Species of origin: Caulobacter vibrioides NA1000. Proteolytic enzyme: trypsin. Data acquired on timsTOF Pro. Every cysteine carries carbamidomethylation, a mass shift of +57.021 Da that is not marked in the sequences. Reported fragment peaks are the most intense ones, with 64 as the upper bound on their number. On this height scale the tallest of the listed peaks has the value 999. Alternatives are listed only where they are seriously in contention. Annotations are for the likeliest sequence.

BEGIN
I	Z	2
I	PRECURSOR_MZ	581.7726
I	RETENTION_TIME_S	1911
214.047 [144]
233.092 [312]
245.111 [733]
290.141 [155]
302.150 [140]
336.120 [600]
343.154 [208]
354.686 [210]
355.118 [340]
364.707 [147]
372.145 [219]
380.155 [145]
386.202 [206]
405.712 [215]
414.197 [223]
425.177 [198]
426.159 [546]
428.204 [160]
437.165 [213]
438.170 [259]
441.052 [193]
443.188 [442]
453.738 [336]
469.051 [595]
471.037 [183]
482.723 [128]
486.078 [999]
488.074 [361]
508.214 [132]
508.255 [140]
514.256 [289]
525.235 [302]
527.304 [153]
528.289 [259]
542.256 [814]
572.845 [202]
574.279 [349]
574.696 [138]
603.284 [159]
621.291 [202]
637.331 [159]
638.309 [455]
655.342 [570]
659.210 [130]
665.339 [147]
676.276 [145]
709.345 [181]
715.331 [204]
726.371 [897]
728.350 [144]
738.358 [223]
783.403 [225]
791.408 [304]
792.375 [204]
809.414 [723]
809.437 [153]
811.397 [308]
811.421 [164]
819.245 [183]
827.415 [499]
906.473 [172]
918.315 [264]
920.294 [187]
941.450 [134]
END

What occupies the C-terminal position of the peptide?
Glutamate [E].

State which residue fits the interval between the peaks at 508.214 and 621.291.
It works out to 113.077, which fits leucine or isoleucine (L/I) (residue mass 113.084).

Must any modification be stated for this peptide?
None to report.

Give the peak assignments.
m/z 336.12: y3 +MGE
m/z 437.17: y4 +T
m/z 508.21: y5 +A
m/z 621.29: y6 +L
m/z 791.41: y8 +AV
m/z 372.15: b4
m/z 443.19: b5 +A
m/z 542.26: b6 +V
m/z 655.34: b7 +L
m/z 726.37: b8 +A
m/z 827.42: b9 +T
m/z 603.28: y6-H2O
m/z 355.12: b4-NH3
m/z 425.18: b5-H2O
m/z 426.16: b5-NH3
m/z 525.24: b6-NH3
m/z 637.33: b7-H2O
m/z 638.31: b7-NH3
m/z 709.35: b8-NH3
m/z 809.41: b9-H2O
m/z 941.45: b10-NH3

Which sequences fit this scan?
QADGAVLATMGE, secure

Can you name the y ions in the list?
y3, y4, y5, y6 and y8.

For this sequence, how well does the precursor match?
The m/z should be 581.7741 in theory, so the error is -2.5 ppm.

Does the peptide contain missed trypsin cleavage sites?
Count: 0.

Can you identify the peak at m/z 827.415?
The ion b9 accounts for m/z 827.415: the first 9 residues (QADGAVLAT), charge 1+.